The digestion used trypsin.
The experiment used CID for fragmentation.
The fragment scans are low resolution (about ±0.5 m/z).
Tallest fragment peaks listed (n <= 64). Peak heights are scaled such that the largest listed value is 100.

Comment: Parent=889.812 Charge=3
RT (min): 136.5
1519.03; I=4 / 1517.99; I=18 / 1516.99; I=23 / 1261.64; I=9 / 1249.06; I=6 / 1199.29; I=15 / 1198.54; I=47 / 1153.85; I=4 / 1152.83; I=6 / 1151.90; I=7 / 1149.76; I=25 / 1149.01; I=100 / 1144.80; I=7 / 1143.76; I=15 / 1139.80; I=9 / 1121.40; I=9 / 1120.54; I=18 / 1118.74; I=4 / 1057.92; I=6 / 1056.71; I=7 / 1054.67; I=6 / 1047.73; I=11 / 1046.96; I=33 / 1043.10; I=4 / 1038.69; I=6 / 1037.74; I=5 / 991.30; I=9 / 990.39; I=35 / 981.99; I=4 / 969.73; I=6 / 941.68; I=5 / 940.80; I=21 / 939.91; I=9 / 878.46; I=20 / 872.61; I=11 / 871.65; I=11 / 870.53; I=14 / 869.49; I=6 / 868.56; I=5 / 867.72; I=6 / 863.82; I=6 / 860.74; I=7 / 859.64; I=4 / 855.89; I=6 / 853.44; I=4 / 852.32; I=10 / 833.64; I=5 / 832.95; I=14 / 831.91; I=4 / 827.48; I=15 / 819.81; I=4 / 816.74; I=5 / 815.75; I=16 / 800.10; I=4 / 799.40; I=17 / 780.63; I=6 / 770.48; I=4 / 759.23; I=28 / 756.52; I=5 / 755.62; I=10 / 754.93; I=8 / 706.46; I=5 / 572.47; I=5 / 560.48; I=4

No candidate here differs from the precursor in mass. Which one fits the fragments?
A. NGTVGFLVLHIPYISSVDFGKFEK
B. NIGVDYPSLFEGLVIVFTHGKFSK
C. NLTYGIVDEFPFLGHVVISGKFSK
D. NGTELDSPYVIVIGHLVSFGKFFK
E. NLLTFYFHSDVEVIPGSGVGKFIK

A. Looking at matched b and y ions, we get 20 for A, 3 for B, 5 for C, 4 for D and 3 for E.

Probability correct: 0.99
Assignments: y10^2 (572.47) | b13^2 (706.46) | y6 (755.62) | y6 iso1 (756.52) | y13^2 (759.23) | b8-18 (770.48) | y21^3 (799.40) | y14^2 (815.75) | y22^3 (832.95) | y7 (870.53) | y16^2 (940.80) | y8 (969.73) | y17^2 (990.39) | y18^2 (1046.96) | y9 (1056.71) | y19^2 (1120.54) | y20-18^2 (1139.80) | y10 (1143.76) | y10 iso1 (1144.80) | y20^2 (1149.01) | b11 (1151.90) | b11 iso1 (1152.83) | y21^2 (1198.54) | b23^2 (1261.64) | y13 (1516.99) | y13 iso1 (1517.99)